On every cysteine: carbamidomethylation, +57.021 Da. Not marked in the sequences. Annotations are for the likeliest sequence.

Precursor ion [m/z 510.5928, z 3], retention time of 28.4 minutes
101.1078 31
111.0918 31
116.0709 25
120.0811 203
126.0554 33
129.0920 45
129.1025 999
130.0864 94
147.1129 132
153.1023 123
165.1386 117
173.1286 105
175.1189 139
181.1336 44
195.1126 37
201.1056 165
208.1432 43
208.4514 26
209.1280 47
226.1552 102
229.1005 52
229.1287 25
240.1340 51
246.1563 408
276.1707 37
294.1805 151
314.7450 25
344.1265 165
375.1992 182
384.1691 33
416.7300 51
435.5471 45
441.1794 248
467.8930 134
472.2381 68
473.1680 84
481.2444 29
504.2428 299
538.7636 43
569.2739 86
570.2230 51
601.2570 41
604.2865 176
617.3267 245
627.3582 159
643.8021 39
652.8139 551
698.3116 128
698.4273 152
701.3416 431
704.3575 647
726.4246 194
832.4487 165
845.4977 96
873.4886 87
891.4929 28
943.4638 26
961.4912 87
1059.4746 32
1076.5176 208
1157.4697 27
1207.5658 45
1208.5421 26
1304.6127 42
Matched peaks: y1 +R 175.12, y2 +A 246.16, y3 +E 375.20, y4 +E 504.24, y5 +L 617.33, y6 +S 704.36, y7 +K 832.45, y7 2+ 416.73, y8 +E 961.49, y8 2+ 481.24, y9 +D 1076.52, y9 2+ 538.76, y10 +M 1207.57, y10 2+ 604.29, y11 +P 1304.61, y11 2+ 652.81, y12 2+ +P 701.34, y12 3+ 467.89, b2 +KP 226.16, b5 +PMD 569.27, b6 +E 698.31, y2-NH3 229.13, y8-H2O 2+ 472.24, y11-H2O 2+ 643.80, b2-H2O 208.14, b2-NH3 209.13, b3-H2O 2+ 153.10, a1 101.11, PP internal 195.11, PM-CO internal 201.11, PM internal 229.10, PMD internal 344.13, PPMD internal 441.18, PMDE internal 473.17, PPMDE internal 570.22
Top hit: KPPMDEKSLEEAR
Reliability: 99%
Next best: none found
Mods: none
Chemical formula: C64H108N18O23S
Theoretical neutral mass: 1528.7555 Da
Error: +0.7 ppm
Intensity explained: 64%
Measured neutral mass: 1528.757 Da

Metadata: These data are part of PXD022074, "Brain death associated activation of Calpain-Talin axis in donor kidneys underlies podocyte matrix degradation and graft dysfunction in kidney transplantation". Sample: Homo sapiens. The proteins were cleaved with trypsin. Instrument used: Q Exactive HF.